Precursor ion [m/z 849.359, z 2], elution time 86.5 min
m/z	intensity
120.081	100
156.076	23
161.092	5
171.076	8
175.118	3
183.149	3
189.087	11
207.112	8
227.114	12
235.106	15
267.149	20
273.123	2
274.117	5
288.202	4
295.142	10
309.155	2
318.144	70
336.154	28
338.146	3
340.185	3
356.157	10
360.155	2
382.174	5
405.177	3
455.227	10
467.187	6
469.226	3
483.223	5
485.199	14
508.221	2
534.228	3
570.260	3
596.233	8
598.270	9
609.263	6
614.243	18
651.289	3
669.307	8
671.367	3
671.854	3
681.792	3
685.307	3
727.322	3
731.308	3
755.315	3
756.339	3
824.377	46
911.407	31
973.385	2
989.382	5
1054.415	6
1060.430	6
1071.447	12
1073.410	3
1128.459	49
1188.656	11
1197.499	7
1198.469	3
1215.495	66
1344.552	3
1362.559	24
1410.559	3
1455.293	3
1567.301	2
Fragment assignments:
| m/z | ion |
|---|---|
| 120.081 | imm. F |
| 156.076 | y1 |
| 161.092 | a2 |
| 171.076 | b2-H2O |
| 189.087 | b2 |
| 207.112 | internal SF-CO |
| 227.114 | y2 |
| 235.106 | internal SF |
| 267.149 | internal FF-CO |
| 295.142 | internal FF |
| 318.144 | b3-H2O |
| 336.154 | b3 |
| 338.146 | y3-H2O |
| 340.185 | internal PIE |
| 356.157 | y3 |
| 382.174 | internal SFF |
| 455.227 | a4 |
| 467.187 | y4-H2O |
| 469.226 | internal PIEE |
| 483.223 | b4 |
| 485.199 | y4 |
| 570.260 | b5 |
| 596.233 | y5-H2O |
| 598.270 | internal PIEEE |
| 609.263 | b6-H2O |
| 614.243 | y5 |
| 669.307 | internal PIEEEA |
| 681.792 | y12(2+) |
| 727.322 | y6 |
| 755.315 | y13(2+) |
| 824.377 | y7 |
| 911.407 | y8 |
| 1071.447 | y9 |
| 1128.459 | y10 |
| 1197.499 | y11-H2O |
| 1215.495 | y11 |
| 1344.552 | y12-H2O |
| 1362.559 | y12 |
First choice: TSFFSGC[Carbamidomethyl]SPIEEEAH, 99%
Modified residues: carbamidomethylation on C7 | Elemental formula: C73H104N18O27S | Theoretical neutral mass: 1696.7039 Da | Order not fixed by the main ion series: T1-S2

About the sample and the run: Sampled organism(s): Homo sapiens. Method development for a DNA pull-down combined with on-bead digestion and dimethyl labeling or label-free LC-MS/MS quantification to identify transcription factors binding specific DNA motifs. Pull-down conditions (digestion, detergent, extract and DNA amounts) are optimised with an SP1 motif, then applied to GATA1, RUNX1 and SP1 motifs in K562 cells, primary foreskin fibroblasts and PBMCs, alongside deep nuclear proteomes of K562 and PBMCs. Conditions of this sample: strain: K562; treatment: none (nuclear proteome); extract: nuclear extract, FASP digest; method: label-free, SAX fractionation; fraction: SAX pH 4. Tandem mass spectra were obtained by HCD.